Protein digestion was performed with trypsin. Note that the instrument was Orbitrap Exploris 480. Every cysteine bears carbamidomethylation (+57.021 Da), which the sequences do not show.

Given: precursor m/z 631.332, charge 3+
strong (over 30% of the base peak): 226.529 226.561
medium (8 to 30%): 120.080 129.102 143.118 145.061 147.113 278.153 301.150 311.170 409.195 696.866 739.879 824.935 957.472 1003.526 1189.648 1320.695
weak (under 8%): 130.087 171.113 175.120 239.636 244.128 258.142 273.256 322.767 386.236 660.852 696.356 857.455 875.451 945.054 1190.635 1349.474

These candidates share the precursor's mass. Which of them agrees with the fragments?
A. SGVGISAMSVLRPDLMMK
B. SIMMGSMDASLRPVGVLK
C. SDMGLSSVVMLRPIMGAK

(A)
Matches among the b and y ions: 13 for A, 1 for B and 1 for C.

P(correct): 99%
Ions assigned:
m/z 129.102: y1-H2O
m/z 130.087: y1-NH3
m/z 145.061: b2
m/z 147.113: y1
m/z 244.128: b3
m/z 278.153: y2
m/z 301.150: b4
m/z 409.195: y3
m/z 660.852: y11++
m/z 696.356: y12++
m/z 739.879: y13++
m/z 824.935: y15++
m/z 1003.526: y8
m/z 1189.648: y10
m/z 1320.695: y11